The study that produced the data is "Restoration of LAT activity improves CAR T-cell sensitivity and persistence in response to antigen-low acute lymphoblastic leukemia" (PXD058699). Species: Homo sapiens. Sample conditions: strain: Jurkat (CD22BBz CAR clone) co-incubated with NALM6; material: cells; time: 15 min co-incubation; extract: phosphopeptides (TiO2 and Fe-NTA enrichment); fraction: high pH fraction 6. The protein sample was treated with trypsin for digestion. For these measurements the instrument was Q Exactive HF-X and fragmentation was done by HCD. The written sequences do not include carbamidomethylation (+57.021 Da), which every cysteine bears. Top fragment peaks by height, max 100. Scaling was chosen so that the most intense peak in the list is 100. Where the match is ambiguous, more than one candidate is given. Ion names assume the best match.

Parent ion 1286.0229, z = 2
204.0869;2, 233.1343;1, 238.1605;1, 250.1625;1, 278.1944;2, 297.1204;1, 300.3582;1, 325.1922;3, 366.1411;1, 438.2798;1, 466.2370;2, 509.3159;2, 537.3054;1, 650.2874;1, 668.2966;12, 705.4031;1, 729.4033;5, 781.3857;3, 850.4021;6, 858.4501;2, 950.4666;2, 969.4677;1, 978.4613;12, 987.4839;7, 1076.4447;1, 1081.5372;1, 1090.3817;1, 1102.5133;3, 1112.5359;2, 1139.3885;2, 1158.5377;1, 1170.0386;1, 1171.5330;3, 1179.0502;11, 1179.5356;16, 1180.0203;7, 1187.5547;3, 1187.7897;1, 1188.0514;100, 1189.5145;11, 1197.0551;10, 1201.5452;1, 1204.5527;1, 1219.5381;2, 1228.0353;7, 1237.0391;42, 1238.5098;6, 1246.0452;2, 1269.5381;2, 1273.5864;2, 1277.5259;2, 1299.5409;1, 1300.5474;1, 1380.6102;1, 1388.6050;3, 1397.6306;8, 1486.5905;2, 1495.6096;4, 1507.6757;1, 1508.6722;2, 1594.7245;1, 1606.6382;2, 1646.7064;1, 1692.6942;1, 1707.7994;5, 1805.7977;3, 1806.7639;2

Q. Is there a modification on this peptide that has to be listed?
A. Modified: yes (a heavy SILAC label on R2, phosphorylation on S8, phosphorylation on S12 and a heavy SILAC label on R22).

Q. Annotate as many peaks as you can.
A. 238.1605 y2+ +GR[+6.0201]; 325.1922 y3+ +S; 438.2798 y4+ +L; 509.3159 y5+ +A; 729.4033 y7+ +GY; 858.4501 y8+ +E; 987.4839 y9+ +E; 1102.5133 y10+ +D; 1495.6096 y13+ +PES[+79.9663]; 250.1625 b2+ +SR[+6.0201]; 466.2370 b4+ +SE; 668.2966 b6+ +SD; 781.3857 b7+ +L; 1076.4447 b9+ +S[+79.9663]Q; 969.4677 y9-H2O+; 1171.5330 y11-H3PO4+; 1397.6306 y13-H3PO4+; 1606.6382 y14-NH3+; 1692.6942 y15-H3PO4+; 1805.7977 y16-H3PO4+; 233.1343 b2-NH3+; 650.2874 b6-H2O+; 850.4021 b8-H3PO4+; 978.4613 b9-H3PO4+; 1204.5527 b11-H3PO4+; 1486.5905 b13-H3PO4+; 1237.0391 p-H3PO4++; 1277.5259 p-NH3++

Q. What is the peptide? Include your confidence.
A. SR[+6.0201]SESDLS[+79.9663]QPES[+79.9663]DEEGYALSGR[+6.0201]
ID confidence: high
Could also be: none

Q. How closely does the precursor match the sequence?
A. We calculate m/z 1286.0198, so the error is +2.4 ppm.

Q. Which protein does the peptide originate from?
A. Probable E3 ubiquitin-protein ligase HERC1 (HERC1, Q15751), residues 1510 to 1531.

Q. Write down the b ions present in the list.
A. b2, b4, b6, b7 and b9.

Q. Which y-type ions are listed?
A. y2, y3, y4, y5, y7, y8, y9, y10 and y13.